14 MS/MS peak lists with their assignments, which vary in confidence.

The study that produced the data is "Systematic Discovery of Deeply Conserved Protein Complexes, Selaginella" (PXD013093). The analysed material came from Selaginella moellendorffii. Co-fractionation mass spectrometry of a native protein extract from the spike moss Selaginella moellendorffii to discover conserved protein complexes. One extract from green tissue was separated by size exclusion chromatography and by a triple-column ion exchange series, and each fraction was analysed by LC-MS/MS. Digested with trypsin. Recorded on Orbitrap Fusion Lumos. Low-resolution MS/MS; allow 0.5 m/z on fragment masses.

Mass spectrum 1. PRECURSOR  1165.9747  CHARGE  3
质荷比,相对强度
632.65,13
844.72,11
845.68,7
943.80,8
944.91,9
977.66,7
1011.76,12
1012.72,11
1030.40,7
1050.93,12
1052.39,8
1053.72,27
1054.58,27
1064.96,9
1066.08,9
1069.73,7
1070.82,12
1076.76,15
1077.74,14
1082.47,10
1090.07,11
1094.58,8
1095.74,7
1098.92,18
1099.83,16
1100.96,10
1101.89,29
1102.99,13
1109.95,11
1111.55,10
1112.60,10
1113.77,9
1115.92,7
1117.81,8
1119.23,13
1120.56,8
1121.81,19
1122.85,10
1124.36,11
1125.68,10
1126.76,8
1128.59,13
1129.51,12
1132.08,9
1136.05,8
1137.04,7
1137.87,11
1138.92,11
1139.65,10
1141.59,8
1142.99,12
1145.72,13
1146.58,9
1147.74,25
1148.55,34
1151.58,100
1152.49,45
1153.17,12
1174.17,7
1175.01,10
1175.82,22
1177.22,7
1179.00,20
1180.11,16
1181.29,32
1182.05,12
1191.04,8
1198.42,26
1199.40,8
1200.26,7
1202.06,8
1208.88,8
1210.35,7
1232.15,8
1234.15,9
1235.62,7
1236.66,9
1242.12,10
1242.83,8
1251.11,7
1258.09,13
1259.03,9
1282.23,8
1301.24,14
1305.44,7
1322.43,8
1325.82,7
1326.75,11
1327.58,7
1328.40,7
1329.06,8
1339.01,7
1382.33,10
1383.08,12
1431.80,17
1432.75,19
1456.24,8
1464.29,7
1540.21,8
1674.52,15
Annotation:
632.65  y6
844.72  y8 +LV
943.80  y9 +V
1101.89  y11 +SA
1258.09  y13 +GV
1329.06  y14 +A
1148.55  y23++
1011.76  b10
1098.92  b11 +S
1119.23  b22++
1147.74  b23++ +G
845.68  y8 iso1
1102.99  y11 iso1
1259.03  y13 iso1
Putative peptide: EILVVAESGLSTPDDIALVQN(deam)AGVSAVLVGESLVK at M+2 45%; EILVVAESGLSTPDDIALVQ(deam)NAGVSAVLVGESLVK at M+2 25%; something unlisted 30%

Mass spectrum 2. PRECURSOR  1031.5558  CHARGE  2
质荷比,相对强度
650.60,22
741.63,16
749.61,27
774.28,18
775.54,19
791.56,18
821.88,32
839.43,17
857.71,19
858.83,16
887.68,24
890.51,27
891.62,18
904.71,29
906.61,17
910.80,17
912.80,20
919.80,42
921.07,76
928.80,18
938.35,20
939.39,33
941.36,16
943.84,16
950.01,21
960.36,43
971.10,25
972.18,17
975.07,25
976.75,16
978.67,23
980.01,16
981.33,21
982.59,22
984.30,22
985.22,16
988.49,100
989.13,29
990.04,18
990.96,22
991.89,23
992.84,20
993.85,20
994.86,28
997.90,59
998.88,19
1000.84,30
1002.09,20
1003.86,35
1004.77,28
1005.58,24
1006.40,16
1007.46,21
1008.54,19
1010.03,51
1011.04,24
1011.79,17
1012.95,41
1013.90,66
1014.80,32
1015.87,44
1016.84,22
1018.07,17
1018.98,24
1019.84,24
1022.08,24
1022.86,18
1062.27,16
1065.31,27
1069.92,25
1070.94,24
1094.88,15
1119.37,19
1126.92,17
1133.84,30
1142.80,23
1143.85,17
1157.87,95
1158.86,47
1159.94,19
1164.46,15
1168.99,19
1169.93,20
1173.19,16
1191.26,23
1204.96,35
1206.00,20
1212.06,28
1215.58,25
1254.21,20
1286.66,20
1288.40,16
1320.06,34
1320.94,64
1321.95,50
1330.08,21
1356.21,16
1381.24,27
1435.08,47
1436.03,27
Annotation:
650.60  y5
749.61  y6 +V
919.80  y8 +AV
1133.84  y10 +VD
1204.96  y11 +A
1320.06  y12 +D
1435.08  y13 +D
939.39  y17++
857.71  b8
928.80  b9 +A
1142.80  b11 +VD
1143.85  b11 iso1
1206.00  y11 iso1
1436.03  y13 iso1
Putative peptide: AITVNKDDAVDAVVAYLQR at M+1 45%; something unlisted 55%

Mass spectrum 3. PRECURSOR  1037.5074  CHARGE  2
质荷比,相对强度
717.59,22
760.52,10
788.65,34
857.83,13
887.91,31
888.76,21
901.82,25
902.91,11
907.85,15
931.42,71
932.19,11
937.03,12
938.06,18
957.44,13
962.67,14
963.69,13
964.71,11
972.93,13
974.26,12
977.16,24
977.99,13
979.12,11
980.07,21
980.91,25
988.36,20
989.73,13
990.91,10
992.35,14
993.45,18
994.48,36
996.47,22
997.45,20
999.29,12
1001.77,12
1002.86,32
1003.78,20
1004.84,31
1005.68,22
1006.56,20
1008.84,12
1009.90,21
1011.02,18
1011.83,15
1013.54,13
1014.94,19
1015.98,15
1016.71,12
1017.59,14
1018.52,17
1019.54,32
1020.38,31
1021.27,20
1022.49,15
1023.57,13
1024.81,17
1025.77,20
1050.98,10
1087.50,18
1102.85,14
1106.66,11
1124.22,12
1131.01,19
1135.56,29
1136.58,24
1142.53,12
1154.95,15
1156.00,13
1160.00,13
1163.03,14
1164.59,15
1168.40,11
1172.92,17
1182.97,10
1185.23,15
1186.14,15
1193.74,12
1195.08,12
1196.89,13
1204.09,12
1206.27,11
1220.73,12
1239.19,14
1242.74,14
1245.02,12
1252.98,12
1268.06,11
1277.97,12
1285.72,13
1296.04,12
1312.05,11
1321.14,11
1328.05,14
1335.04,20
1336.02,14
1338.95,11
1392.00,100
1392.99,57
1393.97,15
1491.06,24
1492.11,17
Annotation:
717.59  y6
788.65  y7 +A
901.82  y8 +L
1002.86  y9 +T
1277.97  y11 +M(ox)Q
1392.00  y13 +GG
1491.06  y14 +V
902.91  y8 iso1
1003.78  y9 iso1
1392.99  y13 iso1
1492.11  y14 iso1
Putative peptide: GGSFSFVGGM(ox)QTLANELVSR at M+1 99%

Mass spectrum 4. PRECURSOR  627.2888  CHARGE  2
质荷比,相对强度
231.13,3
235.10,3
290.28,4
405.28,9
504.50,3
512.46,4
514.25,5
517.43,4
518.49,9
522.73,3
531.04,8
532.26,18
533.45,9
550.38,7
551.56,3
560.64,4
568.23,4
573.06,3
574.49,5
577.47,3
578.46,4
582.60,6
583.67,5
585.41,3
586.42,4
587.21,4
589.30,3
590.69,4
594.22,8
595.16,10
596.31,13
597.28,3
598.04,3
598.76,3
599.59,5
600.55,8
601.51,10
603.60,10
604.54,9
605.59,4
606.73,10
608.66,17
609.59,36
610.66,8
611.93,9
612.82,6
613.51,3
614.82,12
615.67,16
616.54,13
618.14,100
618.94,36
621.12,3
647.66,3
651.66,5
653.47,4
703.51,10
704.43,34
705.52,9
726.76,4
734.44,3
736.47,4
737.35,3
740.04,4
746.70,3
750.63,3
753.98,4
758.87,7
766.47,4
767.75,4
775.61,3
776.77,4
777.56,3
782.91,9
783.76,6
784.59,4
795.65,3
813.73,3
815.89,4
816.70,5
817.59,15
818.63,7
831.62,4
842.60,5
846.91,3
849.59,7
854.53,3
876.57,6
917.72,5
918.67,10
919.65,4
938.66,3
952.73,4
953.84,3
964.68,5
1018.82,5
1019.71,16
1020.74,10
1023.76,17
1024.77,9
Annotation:
290.28  y2 +DR
405.28  y3 +N(deam)
518.49  y4 +L
704.43  y6 +AD
817.59  y7 +I
918.67  y8 +T
1019.71  y9 +T
235.10  b2 +SM(ox)
550.38  b5 +TTI
736.47  b7 +AD
849.59  b8 +L
964.68  b9 +N(deam)
532.26  b5-H2O
831.62  b8-H2O
618.14  precursor-H2O++
551.56  b5 iso1
705.52  y6 iso1
818.63  y7 iso1
919.65  y8 iso1
1020.74  y9 iso1
Putative peptide: SM(ox)TTIADLN(deam)DR 98%

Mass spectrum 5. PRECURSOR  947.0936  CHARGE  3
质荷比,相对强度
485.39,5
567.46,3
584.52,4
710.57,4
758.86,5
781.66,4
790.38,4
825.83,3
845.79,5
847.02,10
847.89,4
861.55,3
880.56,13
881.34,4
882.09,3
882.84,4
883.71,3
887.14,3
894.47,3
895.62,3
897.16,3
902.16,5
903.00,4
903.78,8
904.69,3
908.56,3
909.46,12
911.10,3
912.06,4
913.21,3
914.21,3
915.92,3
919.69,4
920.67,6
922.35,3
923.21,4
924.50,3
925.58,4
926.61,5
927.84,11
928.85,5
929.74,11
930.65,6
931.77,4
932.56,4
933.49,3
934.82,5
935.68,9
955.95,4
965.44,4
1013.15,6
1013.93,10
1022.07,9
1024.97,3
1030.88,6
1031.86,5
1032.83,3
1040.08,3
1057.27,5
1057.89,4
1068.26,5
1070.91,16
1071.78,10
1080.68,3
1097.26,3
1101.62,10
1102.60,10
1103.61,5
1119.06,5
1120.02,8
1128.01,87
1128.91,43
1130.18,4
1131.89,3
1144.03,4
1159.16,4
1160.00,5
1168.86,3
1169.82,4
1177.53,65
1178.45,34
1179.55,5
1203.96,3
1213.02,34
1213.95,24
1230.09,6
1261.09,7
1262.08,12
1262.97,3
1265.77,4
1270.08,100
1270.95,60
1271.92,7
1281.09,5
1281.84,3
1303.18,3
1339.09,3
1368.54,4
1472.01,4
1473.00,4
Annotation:
1070.91  y19++
1128.01  y20++ +N(deam)
1177.53  y21++ +V
1213.02  y22++ +A
1270.08  y23++ +N
847.02  y23+++
909.46  y24+++ +W
485.39  b4
927.84  b16++
Putative peptide: LWNAVN(deam)DDFFDLLSSDHSPSPSDMK at M+1 25%; something unlisted 75%

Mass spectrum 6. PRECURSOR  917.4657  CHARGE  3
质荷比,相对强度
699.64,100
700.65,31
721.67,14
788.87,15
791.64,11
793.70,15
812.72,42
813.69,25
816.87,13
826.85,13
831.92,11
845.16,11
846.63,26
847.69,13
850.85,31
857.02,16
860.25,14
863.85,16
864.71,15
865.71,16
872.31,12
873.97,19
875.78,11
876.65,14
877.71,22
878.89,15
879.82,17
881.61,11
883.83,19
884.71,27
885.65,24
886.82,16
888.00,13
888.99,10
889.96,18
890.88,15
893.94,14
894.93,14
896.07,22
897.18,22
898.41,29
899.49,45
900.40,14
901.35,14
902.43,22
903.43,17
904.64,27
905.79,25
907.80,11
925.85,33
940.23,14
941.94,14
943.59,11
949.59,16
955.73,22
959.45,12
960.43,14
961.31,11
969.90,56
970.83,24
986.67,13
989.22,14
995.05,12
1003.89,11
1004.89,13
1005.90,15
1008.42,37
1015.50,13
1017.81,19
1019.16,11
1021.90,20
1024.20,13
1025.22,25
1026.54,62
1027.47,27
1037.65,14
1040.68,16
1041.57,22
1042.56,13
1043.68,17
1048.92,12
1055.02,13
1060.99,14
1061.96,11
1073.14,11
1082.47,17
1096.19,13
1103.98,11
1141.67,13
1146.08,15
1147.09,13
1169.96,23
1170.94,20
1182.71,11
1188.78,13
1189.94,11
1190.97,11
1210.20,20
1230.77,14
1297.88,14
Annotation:
699.64  y7
812.72  y8 +L
925.85  y9 +I
1169.96  y11 +DE
898.41  y18++
1015.50  y20++ +YA
955.73  b8
1141.67  b10 +GE
1297.88  b12 +GV
969.90  b18++
700.65  y7 iso1
813.69  y8 iso1
1170.94  y11 iso1
Putative peptide: IEEMAM(ox)YAGEGVGLIDEILPAASVVR at M+1 25%; IEEM(ox)AMYAGEGVGLIDEILPAASVVR at M+1 20%; something unlisted 55%
Same sequence; the site is what is uncertain.

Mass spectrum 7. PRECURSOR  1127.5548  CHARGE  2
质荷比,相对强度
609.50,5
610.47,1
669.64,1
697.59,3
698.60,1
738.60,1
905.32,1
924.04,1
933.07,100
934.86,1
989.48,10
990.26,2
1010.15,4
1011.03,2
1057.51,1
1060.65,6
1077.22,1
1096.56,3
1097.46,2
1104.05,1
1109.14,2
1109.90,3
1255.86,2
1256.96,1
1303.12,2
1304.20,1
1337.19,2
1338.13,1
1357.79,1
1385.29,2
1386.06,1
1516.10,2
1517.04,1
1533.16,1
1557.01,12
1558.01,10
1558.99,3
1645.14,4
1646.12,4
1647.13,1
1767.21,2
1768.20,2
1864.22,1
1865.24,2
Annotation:
609.50  y5
1557.01  y13
1767.21  y15 +PL
989.48  y17++ +LP
697.59  b6
1645.14  b14
610.47  y5 iso1
698.60  b6 iso1
1558.01  y13 iso1
1646.12  b14 iso1
1768.20  y15 iso1
Putative peptide: FELPPLPYEMNALEPFMSK at M+1 55%; FELPPLPYEMN(deam)ALEPFMSK 15%; something unlisted 30%
The extra dalton could be deamidation or an isotope peak.

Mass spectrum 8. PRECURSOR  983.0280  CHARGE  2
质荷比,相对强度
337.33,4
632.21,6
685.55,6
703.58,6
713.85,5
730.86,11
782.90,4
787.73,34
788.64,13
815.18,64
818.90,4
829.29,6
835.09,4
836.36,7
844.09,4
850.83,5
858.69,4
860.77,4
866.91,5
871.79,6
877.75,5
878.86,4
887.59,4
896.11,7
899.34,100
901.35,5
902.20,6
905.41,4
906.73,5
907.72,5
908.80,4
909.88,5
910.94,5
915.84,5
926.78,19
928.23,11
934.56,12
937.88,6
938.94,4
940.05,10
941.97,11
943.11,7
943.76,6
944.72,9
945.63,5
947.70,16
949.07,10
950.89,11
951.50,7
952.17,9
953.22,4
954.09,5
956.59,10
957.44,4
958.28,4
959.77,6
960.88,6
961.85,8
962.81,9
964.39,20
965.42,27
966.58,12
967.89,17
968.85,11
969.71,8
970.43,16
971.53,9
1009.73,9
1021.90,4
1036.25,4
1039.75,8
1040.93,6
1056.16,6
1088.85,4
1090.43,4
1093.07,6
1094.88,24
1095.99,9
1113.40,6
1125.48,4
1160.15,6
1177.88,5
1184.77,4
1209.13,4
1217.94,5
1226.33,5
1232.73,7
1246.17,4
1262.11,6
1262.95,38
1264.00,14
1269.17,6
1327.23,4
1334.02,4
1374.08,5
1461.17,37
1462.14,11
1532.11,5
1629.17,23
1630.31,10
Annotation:
926.78  y8
1094.88  y10 +PA
1262.95  y12 +PA
632.21  y12++
1461.17  y14 +PT
1532.11  y15 +A
1629.17  y16 +P
815.18  y16++
850.83  y17++ +A
899.34  y18++ +P
703.58  b8
871.79  b10 +PA
1039.75  b12 +PA
685.55  b8-H2O
1021.90  b12-H2O
1040.93  b12 iso1
1095.99  y10 iso1
1264.00  y12 iso1
1462.14  y14 iso1
1630.31  y16 iso1
Putative peptide: PAPAPAPTPAPAPPVISEER 99%

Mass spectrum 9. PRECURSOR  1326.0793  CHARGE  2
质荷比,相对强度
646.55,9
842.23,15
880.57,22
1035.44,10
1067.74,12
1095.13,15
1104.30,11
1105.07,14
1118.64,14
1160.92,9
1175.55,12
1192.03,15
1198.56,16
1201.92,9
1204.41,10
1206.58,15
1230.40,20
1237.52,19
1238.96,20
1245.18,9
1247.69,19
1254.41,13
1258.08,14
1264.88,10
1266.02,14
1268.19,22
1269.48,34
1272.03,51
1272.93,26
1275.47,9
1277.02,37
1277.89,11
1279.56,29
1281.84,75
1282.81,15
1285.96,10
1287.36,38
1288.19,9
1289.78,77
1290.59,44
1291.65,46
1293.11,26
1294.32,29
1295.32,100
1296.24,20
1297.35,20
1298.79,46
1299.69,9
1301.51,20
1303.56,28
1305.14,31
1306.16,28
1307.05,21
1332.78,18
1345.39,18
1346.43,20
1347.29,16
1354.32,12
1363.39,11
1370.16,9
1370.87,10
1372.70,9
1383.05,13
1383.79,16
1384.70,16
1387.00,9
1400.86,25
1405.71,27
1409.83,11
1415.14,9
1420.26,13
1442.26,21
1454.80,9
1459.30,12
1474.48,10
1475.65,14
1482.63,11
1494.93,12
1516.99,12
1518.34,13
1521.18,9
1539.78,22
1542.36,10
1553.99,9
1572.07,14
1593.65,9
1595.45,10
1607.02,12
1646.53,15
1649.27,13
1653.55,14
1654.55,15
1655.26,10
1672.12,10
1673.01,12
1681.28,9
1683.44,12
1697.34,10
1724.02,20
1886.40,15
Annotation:
1118.64  y9
1247.69  y10 +E
1384.70  y11 +H
1281.84  y21++
Putative peptide: SEFLSNSDVTWHETQWDNPDSR at M+1 40%; something unlisted 60%

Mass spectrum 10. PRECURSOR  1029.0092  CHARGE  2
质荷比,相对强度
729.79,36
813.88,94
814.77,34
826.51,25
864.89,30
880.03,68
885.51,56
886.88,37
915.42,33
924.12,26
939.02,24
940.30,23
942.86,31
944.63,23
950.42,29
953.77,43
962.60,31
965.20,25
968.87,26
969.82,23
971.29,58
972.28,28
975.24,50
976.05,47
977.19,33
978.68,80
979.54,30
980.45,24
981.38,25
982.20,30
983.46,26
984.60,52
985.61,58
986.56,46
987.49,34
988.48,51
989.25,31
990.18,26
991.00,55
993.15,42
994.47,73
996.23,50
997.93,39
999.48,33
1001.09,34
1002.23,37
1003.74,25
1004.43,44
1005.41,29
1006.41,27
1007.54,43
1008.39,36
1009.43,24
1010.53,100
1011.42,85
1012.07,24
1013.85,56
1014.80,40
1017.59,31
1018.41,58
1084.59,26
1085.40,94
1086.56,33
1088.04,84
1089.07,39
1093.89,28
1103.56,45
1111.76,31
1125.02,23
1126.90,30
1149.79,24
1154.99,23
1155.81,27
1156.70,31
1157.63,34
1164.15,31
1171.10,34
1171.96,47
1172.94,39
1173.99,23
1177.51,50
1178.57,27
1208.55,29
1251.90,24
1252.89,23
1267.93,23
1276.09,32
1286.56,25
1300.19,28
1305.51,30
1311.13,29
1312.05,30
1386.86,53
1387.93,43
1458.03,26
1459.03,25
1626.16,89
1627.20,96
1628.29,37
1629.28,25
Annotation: no assignments
Putative peptide: none found

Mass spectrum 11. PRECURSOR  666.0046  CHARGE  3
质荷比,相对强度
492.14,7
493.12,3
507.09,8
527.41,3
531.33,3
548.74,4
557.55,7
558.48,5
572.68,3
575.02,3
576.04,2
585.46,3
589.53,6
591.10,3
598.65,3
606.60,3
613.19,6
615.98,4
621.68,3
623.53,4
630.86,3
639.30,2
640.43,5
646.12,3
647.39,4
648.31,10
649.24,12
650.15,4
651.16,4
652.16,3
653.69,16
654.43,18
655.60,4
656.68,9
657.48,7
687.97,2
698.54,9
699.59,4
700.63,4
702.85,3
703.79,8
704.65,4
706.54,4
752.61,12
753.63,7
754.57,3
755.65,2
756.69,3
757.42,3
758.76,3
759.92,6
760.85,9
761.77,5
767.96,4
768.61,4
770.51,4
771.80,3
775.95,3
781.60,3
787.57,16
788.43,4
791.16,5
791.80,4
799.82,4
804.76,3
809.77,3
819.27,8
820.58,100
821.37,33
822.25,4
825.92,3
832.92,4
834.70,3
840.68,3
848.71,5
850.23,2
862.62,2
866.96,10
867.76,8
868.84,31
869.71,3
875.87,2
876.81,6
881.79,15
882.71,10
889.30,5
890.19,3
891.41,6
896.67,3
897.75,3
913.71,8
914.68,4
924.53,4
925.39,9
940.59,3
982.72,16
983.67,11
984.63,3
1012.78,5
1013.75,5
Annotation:
589.53  y5
752.61  y6 +Y
881.79  y7 +E
982.72  y8 +T
585.46  b5
698.54  b6 +I
925.39  b16++
699.59  b6 iso1
753.63  y6 iso1
882.71  y7 iso1
983.67  y8 iso1
Putative peptide: VNIEEITN(deam)VTEYEELAK at M+1 70%; VNIEEITNVTEYEELAK at M+2 15%
The extra dalton could be deamidation or an isotope peak.

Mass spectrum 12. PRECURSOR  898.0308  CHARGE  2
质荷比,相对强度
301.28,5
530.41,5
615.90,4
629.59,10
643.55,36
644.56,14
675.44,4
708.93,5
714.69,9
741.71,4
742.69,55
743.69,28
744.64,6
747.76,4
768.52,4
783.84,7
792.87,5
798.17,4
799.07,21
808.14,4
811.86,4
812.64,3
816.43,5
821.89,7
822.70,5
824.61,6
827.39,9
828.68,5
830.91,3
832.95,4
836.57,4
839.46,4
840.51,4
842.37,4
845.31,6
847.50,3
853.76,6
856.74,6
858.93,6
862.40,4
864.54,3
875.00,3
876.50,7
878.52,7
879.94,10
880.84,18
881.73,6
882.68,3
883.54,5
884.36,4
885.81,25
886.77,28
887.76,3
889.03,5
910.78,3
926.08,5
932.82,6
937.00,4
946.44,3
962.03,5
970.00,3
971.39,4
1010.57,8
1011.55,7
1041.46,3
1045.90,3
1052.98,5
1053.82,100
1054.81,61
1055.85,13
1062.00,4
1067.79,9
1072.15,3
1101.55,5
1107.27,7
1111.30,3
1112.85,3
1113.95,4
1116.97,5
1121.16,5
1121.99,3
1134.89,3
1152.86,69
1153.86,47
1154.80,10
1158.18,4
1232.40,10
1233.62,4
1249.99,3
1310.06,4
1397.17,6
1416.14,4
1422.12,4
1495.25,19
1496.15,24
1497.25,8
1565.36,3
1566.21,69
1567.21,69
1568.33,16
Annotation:
301.28  y3 +APN
885.81  y8
1053.82  y10 +PA
1152.86  y11 +V
1422.12  y14 +LGV
643.55  b6
742.69  b7 +V
910.78  b9 +PA
1495.25  b14
1566.21  b15 +A
1134.89  y11-H2O
714.69  a7
644.56  b6 iso1
743.69  b7 iso1
1054.81  y10 iso1
1153.86  y11 iso1
1567.21  b15 iso1
Putative peptide: FILLGVVPAPLQFVAPN 80%; something unlisted 20%

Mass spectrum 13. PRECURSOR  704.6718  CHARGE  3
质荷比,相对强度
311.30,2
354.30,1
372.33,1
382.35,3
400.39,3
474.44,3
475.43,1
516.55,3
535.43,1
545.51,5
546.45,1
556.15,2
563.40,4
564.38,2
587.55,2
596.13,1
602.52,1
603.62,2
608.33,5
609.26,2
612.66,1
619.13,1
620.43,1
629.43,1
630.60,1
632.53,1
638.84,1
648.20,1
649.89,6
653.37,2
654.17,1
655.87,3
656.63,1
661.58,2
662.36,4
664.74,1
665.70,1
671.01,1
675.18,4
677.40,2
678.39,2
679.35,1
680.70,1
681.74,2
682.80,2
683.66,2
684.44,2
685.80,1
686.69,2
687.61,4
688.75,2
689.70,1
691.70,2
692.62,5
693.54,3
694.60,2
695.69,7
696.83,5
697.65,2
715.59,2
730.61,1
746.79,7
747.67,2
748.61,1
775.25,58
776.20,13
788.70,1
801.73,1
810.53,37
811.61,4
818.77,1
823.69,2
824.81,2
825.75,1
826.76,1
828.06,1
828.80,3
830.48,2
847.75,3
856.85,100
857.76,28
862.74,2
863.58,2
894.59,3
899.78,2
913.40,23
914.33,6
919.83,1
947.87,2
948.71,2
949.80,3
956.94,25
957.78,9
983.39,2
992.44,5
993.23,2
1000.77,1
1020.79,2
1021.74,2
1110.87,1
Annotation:
775.25  y14++
856.85  y15++ +Y
913.40  y16++ +L
956.94  y17++ +S
400.39  b5
563.40  b6 +Y
Putative peptide: AGASLYGVSDLESLM(ox)TDTHK at M+1 99%

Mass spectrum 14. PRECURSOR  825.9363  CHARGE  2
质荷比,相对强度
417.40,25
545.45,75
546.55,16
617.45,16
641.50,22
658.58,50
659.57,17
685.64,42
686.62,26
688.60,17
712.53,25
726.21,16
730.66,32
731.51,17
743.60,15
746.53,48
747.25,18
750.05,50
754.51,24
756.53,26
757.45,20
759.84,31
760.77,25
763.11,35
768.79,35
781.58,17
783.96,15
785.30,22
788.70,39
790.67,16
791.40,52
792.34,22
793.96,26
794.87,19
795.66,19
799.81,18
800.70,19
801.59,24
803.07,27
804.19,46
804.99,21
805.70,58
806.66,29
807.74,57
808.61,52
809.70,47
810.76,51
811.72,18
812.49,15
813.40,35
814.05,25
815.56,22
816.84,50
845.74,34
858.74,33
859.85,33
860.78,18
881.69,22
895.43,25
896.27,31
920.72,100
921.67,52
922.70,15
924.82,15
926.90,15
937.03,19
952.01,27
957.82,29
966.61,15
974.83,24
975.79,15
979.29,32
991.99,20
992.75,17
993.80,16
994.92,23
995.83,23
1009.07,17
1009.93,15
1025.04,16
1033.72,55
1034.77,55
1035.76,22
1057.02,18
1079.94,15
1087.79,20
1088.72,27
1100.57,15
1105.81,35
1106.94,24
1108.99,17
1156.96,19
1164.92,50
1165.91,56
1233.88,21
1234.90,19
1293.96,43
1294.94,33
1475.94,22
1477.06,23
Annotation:
417.40  y3 +ELR
545.45  y4 +Q
658.58  y5 +L
805.70  y6 +F
920.72  y7 +D
1033.72  y8 +L
1164.92  y9 +M
1293.96  y10 +E
617.45  b6
730.66  b7 +L
845.74  b8 +D
1105.81  b10 +FL
1233.88  b11 +Q
1475.94  b13 +EL
712.53  b7-H2O
1087.79  b10-H2O
816.84  precursor-H2O++
546.55  y4 iso1
659.57  y5 iso1
731.51  b7 iso1
806.66  y6 iso1
921.67  y7 iso1
1106.94  b10 iso1
1234.90  b11 iso1
1294.94  y10 iso1
1477.06  b13 iso1
Putative peptide: VASVEMLDFLQELR at M+1 99%